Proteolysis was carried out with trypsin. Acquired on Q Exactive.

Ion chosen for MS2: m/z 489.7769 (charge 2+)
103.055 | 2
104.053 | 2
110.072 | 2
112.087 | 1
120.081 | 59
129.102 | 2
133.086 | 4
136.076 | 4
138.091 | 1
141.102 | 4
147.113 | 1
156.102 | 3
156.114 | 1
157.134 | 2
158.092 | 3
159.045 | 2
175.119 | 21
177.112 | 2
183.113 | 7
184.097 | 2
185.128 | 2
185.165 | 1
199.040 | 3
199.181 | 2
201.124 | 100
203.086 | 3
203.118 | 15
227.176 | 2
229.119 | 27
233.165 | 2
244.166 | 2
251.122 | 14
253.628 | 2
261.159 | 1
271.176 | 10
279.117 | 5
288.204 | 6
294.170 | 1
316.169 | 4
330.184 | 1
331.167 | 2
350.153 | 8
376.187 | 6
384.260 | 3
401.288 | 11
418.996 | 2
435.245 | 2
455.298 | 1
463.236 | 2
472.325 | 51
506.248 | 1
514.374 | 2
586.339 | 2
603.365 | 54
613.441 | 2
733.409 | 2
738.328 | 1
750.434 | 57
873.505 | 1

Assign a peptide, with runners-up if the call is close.
DLFMAILR
P(correct): 0.99

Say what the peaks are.
imm. M at 104.053, imm. R-NH3 at 112.087, imm. F at 120.081, internal-AI-CO at 157.134, y1-NH3 at 158.092, y1 at 175.119, internal-AI at 185.128, internal-IL-CO at 199.181, a2 at 201.124, internal-MA at 203.086, internal-IL at 227.176, b2 at 229.119, internal-LF-CO at 233.165, internal-FM-CO at 251.122, internal-LF at 261.159, y2-NH3 at 271.176, internal-FM at 279.117, y2 at 288.204, internal-MAI at 316.169, internal-FMA at 350.153, b3 at 376.187, y3-NH3 at 384.260, y3 at 401.288, y4-NH3 at 455.298, internal-LFMA at 463.236, y4 at 472.325, y5-NH3 at 586.339, y5 at 603.365, y6-NH3 at 733.409, y6 at 750.434

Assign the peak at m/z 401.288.
m/z 401.288 is labelled y3, which refers to the last 3 residues (ILR), charge 1+.